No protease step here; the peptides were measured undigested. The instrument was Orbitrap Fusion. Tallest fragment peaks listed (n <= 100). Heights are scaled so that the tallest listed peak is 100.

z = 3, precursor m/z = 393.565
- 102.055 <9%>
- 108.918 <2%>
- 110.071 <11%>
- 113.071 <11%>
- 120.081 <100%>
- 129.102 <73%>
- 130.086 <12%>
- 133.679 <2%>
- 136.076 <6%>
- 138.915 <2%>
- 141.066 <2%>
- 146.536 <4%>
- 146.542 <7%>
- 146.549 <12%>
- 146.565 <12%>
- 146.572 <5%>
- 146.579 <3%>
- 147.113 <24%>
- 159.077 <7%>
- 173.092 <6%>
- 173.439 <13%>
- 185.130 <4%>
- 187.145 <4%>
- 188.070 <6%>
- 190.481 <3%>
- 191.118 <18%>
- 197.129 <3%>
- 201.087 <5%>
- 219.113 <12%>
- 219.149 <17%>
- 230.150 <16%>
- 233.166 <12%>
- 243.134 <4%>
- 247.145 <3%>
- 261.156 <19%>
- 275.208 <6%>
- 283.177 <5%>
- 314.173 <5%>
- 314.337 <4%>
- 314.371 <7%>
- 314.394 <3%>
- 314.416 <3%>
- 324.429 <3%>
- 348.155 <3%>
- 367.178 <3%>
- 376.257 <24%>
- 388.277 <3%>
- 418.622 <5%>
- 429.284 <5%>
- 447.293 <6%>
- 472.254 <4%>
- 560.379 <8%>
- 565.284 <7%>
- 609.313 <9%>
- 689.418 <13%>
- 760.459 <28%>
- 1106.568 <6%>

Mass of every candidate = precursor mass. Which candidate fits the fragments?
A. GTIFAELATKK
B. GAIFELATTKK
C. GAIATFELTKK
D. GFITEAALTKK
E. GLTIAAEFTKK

A

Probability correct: 99%
Fragment assignments: 120.081 imm. F; 129.102 y1-18; 760.459 y7; 376.257 y3; 147.113 y1; 689.418 y6; 130.086 y1-17; 102.055 imm. E; 560.379 y5; 159.077 b2; 275.208 y2; 447.293 y4; 314.173 internal AEL; 429.284 y4-18; 472.254 b5-18; 348.155 internal FAE; 141.066 b2-18